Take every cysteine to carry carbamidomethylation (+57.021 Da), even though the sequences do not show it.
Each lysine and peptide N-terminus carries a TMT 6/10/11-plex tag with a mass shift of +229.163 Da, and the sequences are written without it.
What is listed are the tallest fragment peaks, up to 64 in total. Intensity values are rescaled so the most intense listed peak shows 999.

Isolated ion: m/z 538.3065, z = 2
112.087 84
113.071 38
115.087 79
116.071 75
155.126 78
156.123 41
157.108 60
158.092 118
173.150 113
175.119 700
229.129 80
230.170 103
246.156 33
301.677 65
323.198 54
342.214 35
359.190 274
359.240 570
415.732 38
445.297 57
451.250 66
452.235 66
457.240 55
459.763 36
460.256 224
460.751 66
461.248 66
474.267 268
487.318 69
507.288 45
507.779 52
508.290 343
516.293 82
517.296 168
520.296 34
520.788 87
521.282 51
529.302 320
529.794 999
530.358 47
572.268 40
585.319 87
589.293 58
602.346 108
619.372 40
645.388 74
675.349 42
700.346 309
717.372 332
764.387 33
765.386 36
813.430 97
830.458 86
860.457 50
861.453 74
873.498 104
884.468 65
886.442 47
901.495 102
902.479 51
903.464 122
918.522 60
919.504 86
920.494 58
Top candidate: TRDDLAR
Conf.: strong
Precursor error: -0.0 ppm
Bond coverage: 5 of 6
Measured neutral mass: 1074.598 Da
Ions assigned:
529.79 → parent-17^2
175.12 → y1
359.24 → y3
717.37 → b4
529.30 → parent-18^2
700.35 → b4-17
359.19 → b4^2
474.27 → y4
158.09 → y1-17
602.35 → b3
873.50 → a6
230.17 → tag ion
901.50 → b6
813.43 → b5-17
585.32 → b3-17
830.46 → b5
112.09 → R-17 immonium
229.13 → y2-17
487.32 → b2
451.25 → b6^2
884.47 → b6-17
157.11 → y1-18
589.29 → y5
457.24 → y4-17
572.27 → y5-17
415.73 → b5^2
342.21 → y3-17
246.16 → y2

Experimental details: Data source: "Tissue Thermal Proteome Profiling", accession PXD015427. The sample derives from Rattus norvegicus. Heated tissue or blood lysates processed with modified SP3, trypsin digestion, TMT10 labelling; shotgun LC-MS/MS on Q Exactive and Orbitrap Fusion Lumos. Cleavage enzyme: trypsin. The fragmentation method was HCD.